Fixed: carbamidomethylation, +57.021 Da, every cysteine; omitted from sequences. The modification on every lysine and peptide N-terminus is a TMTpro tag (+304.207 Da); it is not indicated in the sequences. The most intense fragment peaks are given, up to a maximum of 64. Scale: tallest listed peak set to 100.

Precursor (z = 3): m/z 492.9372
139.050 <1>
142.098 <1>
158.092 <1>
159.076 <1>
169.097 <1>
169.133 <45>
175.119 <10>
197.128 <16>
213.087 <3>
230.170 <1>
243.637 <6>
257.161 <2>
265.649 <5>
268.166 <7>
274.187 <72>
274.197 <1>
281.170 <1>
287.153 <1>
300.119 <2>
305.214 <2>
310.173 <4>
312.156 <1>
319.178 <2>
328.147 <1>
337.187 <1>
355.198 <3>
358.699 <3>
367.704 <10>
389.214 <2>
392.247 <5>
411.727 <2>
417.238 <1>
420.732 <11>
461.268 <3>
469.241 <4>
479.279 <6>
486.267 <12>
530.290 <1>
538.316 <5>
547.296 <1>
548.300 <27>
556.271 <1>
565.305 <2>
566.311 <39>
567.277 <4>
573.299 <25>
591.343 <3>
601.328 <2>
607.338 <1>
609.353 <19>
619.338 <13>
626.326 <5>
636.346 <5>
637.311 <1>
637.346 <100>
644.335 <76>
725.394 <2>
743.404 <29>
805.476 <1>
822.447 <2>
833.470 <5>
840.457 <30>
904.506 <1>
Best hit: SSSAPVASPN[Deamidated]VR
Probability: 99%
Could also be: none
Mods: deamidation on N10 | Error: -0.5 ppm | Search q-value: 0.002 | Neutral mass: 1475.790 Da | Residues the ladder does not order: none
Fragment ions:
  158.092 y1-NH3
  159.076 int SA
  169.097 int AP
  169.133 int PV-CO
  175.119 y1
  197.128 int PV
  213.087 int PN[Deamidated]
  243.637 y4^2+
  257.161 y2-NH3
  268.166 int APV
  274.187 y2
  287.153 y5^2+
  300.119 int SPN[Deamidated]
  305.214 intact tag
  312.156 int PN[Deamidated]V
  355.198 int SAPV
  389.214 y3
  392.247 b1
  411.727 y8-H2O^2+
  420.732 y8^2+
  461.268 b2-H2O
  469.241 y4-NH3
  479.279 b2
  486.267 y4
  538.316 a3
  548.300 b3-H2O
  556.271 y5-NH3
  566.311 b3
  567.277 int PVASPN[Deamidated]
  573.299 y5
  609.353 a4
  619.338 b4-H2O
  626.326 y6-H2O
  637.346 b4
  644.335 y6
  725.394 y7-H2O
  743.404 y7
  805.476 a6
  822.447 y8-H2O
  833.470 b6
  840.457 y8
  904.506 b7

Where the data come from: The specimen is from Mus musculus. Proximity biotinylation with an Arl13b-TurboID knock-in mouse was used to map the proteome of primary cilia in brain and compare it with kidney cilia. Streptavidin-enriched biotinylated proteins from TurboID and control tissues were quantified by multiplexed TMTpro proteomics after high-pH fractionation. Sample conditions: extract: streptavidin-enriched biotinylated proteins; fraction: fraction 3. Digestion: trypsin. The technique used to fragment the peptides was HCD.